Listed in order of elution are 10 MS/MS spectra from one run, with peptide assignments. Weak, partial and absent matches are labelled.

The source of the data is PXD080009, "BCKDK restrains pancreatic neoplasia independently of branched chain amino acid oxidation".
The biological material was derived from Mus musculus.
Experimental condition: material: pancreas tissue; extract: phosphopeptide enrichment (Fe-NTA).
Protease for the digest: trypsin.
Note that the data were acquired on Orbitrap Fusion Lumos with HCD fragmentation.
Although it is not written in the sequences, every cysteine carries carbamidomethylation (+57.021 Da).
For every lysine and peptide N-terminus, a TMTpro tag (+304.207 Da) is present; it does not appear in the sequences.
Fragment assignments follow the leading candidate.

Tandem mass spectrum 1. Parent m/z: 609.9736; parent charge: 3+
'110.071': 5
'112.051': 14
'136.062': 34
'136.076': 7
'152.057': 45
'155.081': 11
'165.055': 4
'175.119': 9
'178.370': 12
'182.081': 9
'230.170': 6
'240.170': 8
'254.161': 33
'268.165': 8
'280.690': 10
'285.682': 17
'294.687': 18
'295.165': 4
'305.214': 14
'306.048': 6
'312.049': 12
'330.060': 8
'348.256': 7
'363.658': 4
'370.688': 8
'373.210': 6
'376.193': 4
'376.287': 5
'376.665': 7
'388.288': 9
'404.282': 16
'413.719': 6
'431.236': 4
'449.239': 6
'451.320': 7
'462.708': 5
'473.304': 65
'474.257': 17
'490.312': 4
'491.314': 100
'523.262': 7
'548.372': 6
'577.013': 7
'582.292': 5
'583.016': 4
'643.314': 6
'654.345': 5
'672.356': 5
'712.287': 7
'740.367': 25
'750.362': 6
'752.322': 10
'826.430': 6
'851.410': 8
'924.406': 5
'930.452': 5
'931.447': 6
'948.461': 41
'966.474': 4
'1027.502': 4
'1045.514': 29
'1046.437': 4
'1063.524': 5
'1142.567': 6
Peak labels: 110.071 (imm. H), 175.119 (y1), 305.214 (tag ion), 376.193 (y3), 376.287 (a1), 404.282 (b1), 473.304 (b2-H2O), 491.314 (b2), 523.262 (y10-H3PO4 2+), 750.362 (y7-H3PO4), 851.410 (y8-H3PO4), 948.461 (y9-H3PO4), 1045.514 (y10-H3PO4), 1046.437 (y9), 1142.567 (y11-H3PO4)
Peptide: VSPPPPTAS(ph)PHSNR
Assignment confidence: near certain, 98%

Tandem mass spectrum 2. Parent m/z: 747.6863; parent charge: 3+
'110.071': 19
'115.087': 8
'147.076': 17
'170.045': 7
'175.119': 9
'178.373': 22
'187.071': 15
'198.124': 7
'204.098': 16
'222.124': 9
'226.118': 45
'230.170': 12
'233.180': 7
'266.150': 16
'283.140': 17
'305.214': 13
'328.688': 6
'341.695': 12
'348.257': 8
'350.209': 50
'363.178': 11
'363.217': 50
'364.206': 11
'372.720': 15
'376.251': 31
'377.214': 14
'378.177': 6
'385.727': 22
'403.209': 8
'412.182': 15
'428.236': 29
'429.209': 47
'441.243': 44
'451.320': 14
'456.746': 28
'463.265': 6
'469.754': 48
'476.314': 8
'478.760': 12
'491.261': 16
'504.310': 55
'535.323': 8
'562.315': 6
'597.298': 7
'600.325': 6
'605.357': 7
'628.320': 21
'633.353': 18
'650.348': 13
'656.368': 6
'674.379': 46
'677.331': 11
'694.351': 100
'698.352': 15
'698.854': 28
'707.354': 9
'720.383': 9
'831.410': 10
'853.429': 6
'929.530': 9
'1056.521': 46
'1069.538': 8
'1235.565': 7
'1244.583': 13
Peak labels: 110.071 (imm. H), 147.076 (y1), 187.071 (y2-NH3), 204.098 (y2), 266.150 (internal PPA), 283.140 (internal PQG), 305.214 (tag ion), 348.257 (a1), 363.178 (internal PQH), 376.251 (b1), 403.209 (internal HPPA), 412.182 (y4-NH3), 429.209 (y4), 476.314 (a2), 491.261 (internal PPAPQ), 504.310 (b2), 597.298 (y6), 605.357 (b3), 628.320 (internal PQHPPA), 674.379 (b4-H3PO4), 677.331 (y7-NH3), 694.351 (y7), 831.410 (y8), 1056.521 (y10), 1244.583 (y12)
Peptide: AQTS(ph)PQGMPQHPPAPQGQ
Assignment confidence: near certain, 99%

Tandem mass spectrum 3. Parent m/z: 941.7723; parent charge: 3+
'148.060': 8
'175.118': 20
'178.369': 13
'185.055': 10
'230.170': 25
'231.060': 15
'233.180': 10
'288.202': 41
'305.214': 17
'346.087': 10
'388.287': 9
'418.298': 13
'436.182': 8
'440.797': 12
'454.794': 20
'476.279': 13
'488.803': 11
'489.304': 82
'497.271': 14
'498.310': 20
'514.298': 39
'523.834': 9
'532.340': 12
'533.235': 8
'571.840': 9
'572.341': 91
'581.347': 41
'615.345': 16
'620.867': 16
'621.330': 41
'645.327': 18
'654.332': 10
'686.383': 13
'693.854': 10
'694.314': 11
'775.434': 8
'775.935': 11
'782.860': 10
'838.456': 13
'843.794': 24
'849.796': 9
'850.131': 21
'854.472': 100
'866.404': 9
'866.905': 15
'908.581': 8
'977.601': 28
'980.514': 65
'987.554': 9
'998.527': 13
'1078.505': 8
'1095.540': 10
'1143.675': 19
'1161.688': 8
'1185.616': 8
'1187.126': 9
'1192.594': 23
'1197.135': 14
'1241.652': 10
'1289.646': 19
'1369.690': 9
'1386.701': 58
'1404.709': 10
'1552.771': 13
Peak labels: no ion series assigned
Peptide: unidentified

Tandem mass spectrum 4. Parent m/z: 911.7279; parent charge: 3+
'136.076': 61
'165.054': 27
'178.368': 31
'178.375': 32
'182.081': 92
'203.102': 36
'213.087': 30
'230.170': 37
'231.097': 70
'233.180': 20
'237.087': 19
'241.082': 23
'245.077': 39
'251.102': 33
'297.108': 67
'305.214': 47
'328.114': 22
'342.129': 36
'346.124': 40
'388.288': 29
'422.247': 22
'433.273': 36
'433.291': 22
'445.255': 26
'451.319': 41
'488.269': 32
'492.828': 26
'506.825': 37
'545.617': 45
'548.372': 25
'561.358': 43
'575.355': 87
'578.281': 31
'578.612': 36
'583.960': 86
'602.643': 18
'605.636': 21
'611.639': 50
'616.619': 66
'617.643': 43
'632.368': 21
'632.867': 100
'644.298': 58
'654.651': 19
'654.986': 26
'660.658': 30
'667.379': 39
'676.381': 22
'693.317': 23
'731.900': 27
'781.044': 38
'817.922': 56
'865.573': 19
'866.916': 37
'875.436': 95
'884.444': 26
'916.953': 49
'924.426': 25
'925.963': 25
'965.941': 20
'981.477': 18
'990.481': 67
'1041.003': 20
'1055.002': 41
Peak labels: 136.076 (imm. Y), 182.081 (y1), 297.108 (y2), 305.214 (tag ion), 328.114 (internal DTE-H2O), 346.124 (internal DTE), 433.273 (b1), 433.291 (b2 2+), 506.825 (b3 2+), 575.355 (b4 2+), 632.867 (b5 2+), 667.379 (b6-H3PO4 2+), 731.900 (b7-H3PO4 2+), 817.922 (b9-H3PO4 2+), 865.573 (b2), 866.916 (b9 2+), 875.436 (b10-H3PO4 2+), 924.426 (b10 2+), 925.963 (b11-H3PO4 2+), 965.941 (b11-H2O 2+), 990.481 (b12-H3PO4 2+), 1055.002 (b13-H3PO4 2+)
Peptide: QKFHDS(ph)EGDDTEETEDY
Assignment confidence: near certain, 99%

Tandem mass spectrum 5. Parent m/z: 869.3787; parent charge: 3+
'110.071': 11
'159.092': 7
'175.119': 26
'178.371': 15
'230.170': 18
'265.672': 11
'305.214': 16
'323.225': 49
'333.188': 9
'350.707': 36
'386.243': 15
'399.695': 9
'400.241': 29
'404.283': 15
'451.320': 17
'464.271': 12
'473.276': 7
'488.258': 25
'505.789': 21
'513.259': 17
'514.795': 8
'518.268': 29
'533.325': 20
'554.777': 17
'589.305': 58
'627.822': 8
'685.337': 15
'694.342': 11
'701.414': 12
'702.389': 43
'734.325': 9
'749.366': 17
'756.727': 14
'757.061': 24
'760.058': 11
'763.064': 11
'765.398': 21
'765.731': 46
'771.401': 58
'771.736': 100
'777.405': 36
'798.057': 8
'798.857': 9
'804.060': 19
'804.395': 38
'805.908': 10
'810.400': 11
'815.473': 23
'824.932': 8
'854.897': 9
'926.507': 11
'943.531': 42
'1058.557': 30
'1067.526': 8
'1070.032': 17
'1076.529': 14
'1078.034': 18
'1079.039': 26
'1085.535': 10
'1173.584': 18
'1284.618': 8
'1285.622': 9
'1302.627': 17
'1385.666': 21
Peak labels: 175.119 (y1), 265.672 (b2-H3PO4 2+), 305.214 (tag ion), 333.188 (y3), 399.695 (b4-H3PO4 2+), 513.259 (b6-H3PO4 2+), 518.268 (y5), 589.305 (y6), 702.389 (y7), 815.473 (y8), 926.507 (y9-NH3), 943.531 (y9), 1058.557 (y10), 1173.584 (y11), 1284.618 (y12-H2O), 1285.622 (y12-H2O iso1), 1302.627 (y12), 1385.666 (y13-H3PO4)
Peptide: S(ph)RTS(ph)VQT(ph)EDDQLIAGQSAR
Assignment confidence: likely, 70%
Runners-up: S(ph)RT(ph)SVQT(ph)EDDQLIAGQSAR [long shot, 25%]

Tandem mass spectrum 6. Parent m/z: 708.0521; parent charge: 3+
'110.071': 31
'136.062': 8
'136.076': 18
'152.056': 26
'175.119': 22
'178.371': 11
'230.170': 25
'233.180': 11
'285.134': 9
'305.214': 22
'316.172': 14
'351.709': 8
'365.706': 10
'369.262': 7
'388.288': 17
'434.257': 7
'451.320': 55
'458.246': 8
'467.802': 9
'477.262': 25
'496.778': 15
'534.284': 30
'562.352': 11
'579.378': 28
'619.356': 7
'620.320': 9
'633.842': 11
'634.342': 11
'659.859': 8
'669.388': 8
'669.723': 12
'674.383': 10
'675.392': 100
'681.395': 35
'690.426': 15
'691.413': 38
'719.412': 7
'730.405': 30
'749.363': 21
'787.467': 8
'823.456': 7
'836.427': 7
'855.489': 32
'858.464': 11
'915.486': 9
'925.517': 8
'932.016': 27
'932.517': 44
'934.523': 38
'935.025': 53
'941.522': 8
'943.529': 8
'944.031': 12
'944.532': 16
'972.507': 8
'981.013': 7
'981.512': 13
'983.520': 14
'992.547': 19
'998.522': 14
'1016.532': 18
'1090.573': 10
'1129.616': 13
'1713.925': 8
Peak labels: 110.071 (imm. H), 305.214 (tag ion), 451.320 (y1), 477.262 (b2), 496.778 (y5 2+), 534.284 (b3), 562.352 (y2-NH3), 579.378 (y2), 633.842 (b10 2+), 634.342 (b10 2+ iso1), 730.405 (b5), 855.489 (y4), 858.464 (b6), 915.486 (b7), 992.547 (y5), 998.522 (b8-H2O), 1016.532 (b8), 1129.616 (b9)
Peptide: GDGPVQGTIHFEQK at M+1
Assignment confidence: very likely, 85%
Runners-up: none of these [long shot, 15%]

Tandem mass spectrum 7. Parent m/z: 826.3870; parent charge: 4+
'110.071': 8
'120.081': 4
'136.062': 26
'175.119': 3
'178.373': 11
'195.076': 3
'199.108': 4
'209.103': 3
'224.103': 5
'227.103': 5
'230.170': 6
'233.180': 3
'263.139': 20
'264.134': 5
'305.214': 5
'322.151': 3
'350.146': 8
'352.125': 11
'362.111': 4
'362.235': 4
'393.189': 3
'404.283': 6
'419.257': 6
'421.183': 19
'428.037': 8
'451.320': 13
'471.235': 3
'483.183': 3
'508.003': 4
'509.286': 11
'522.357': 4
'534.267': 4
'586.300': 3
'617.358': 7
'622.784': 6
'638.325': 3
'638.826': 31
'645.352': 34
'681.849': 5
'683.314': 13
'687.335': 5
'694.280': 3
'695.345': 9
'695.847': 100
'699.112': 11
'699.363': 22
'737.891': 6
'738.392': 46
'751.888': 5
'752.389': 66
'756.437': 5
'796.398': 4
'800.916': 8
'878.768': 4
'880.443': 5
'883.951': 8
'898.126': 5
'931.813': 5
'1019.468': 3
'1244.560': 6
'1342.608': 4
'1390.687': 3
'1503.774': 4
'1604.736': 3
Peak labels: 110.071 (imm. H), 120.081 (imm. F), 209.103 (internal HA), 263.139 (y2), 305.214 (tag ion), 350.146 (internal PDH), 362.111 (internal PPS(ph)), 404.283 (b1), 421.183 (internal PDHA), 471.235 (y4), 509.286 (b7 2+), 638.826 (b10 2+), 683.314 (y6), 687.335 (b11-NH3 2+), 695.847 (b11 2+), 752.389 (b12 2+), 796.398 (y7), 800.916 (b13 2+), 883.951 (b15-H3PO4 2+), 1390.687 (b11), 1503.774 (b12), 1604.736 (y16-H3PO4)
Peptide: VVGGREN(deam)GSDNLPPS(ph)PGSGDQTLPDHAPF
Assignment confidence: very likely, 90%

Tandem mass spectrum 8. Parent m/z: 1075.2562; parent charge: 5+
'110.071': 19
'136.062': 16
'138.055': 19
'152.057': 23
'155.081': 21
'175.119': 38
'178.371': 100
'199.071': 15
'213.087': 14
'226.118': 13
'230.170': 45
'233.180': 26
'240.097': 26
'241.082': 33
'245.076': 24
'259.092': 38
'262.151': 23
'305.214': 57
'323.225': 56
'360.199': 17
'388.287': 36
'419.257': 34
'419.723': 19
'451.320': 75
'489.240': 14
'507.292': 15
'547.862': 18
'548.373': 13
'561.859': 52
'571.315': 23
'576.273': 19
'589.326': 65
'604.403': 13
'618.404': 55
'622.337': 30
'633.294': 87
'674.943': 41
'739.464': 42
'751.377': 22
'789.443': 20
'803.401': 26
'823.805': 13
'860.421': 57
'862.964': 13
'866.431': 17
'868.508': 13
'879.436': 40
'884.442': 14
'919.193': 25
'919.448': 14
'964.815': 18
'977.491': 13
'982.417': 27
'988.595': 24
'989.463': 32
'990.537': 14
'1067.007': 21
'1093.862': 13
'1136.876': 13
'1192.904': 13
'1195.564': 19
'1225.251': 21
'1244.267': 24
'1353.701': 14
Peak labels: 175.119 (y1), 305.214 (tag ion), 360.199 (y3), 489.240 (y4), 561.859 (b5 2+), 576.273 (y5), 618.404 (b6 2+), 633.294 (y6), 674.943 (b7 2+), 739.464 (b8 2+), 803.401 (y8), 823.805 (b14 3+), 860.421 (y9), 868.508 (b10 2+), 989.463 (y10), 990.537 (b12 2+)
Peptide: KQSGLLLEEEEDGKEDS(ph)GGS(ph)S(ph)S(ph)EEDEEEQEGGLGSENAR
Assignment confidence: likely, 65%
Runners-up: none of these [long shot, 35%]

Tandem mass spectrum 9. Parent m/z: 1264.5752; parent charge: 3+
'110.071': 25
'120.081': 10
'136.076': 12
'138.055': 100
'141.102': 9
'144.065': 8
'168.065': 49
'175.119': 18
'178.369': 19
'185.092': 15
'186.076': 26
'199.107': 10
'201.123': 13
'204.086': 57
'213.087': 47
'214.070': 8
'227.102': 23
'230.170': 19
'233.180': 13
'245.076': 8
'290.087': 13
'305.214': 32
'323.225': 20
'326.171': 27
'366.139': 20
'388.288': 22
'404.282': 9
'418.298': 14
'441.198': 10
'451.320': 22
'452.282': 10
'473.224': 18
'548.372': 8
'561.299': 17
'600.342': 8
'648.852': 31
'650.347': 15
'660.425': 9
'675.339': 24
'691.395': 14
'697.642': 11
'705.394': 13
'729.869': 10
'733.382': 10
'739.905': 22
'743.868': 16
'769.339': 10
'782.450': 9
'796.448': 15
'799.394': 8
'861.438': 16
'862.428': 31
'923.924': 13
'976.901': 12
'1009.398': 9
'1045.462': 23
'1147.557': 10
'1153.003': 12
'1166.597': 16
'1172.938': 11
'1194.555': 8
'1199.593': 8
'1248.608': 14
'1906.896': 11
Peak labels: 136.076 (imm. Y), 175.119 (y1), 305.214 (tag ion), 561.299 (y5), 648.852 (b9-H3PO4 2+), 705.394 (b10-H3PO4 2+), 733.382 (y7), 861.438 (b5), 862.428 (y8), 1147.557 (y11), 1248.608 (y12), 1906.896 (y18-H3PO4)
Peptide: GQEQNPRLS(ph)IS(ph)LPSYES(ph)LTGLDEATPTSTR
Assignment confidence: toss-up, 40%
Runners-up: GQEQNPRLS(ph)IS(ph)LPS(ph)YESLTGLDEATPTSTR [long shot, 25%]; GQEQNPRLS(ph)ISLPS(ph)YES(ph)LTGLDEATPTSTR [long shot, 10%]; none of these [long shot, 25%]

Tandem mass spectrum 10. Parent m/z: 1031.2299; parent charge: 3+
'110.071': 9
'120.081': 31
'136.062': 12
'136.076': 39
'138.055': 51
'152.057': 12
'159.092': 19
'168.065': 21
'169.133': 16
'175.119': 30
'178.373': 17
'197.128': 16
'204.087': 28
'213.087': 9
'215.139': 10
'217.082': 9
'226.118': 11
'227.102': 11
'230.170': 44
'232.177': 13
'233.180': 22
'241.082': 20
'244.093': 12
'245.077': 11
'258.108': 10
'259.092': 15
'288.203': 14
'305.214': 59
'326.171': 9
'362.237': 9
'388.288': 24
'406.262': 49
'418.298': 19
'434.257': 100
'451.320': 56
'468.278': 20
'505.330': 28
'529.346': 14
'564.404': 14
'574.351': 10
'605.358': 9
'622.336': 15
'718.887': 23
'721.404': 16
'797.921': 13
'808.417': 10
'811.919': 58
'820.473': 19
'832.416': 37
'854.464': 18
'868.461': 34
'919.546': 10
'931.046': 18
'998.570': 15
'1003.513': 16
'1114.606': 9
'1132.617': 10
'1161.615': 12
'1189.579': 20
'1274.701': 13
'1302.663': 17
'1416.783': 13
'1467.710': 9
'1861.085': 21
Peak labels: 120.081 (imm. F), 175.119 (y1), 288.203 (y2), 305.214 (tag ion), 406.262 (b1), 505.330 (b2), 529.346 (y4), 574.351 (b3-H3PO4), 931.046 (y13 2+), 1132.617 (b8-H3PO4), 1161.615 (y9), 1274.701 (y10), 1861.085 (y13)
Peptide: TVS(ph)QESLTPGKLEINFEQLLR at M+1
Assignment confidence: likely, 75%
Runners-up: TVSQES(ph)LTPGKLEINFEQLLR at M+1 [long shot, 10%]